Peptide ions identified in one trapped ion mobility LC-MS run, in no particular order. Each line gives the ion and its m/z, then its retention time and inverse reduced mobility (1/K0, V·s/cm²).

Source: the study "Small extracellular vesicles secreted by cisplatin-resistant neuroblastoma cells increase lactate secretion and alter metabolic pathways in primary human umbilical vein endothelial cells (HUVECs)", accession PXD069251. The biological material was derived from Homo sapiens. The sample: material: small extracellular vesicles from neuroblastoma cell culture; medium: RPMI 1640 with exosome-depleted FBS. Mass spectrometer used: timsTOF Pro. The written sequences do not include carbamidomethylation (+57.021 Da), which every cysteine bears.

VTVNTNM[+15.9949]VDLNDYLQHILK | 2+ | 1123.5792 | 47.3 min | 1.257
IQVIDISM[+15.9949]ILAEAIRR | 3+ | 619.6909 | 56.7 min | 0.898
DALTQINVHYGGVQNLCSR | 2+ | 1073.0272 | 32.9 min | 1.195
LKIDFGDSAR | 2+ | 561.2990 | 23.0 min | 0.892
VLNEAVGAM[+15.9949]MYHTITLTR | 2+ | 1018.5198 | 34.3 min | 1.277
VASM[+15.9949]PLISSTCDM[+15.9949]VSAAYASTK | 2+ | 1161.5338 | 32.3 min | 1.238
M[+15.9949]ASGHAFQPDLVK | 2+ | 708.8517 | 18.6 min | 1.019
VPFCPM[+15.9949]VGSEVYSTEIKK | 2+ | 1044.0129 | 30.8 min | 1.184
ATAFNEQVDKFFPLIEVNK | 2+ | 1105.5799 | 48.7 min | 1.292
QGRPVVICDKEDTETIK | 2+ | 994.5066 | 15.5 min | 1.137
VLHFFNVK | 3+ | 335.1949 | 27.2 min | 0.719
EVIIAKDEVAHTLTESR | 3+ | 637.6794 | 25.1 min | 0.919
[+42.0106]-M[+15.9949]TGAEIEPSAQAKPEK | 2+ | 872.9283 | 16.8 min | 1.101
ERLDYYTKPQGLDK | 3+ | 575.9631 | 18.2 min | 0.833
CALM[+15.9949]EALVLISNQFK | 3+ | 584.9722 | 57.5 min | 0.877
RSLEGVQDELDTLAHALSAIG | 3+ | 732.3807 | 58.5 min | 0.905
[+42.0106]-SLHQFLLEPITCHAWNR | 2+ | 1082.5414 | 45.5 min | 1.259
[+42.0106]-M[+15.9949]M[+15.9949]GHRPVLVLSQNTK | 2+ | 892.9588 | 19.2 min | 1.105
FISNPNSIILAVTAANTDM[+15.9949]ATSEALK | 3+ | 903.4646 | 50.9 min | 1.155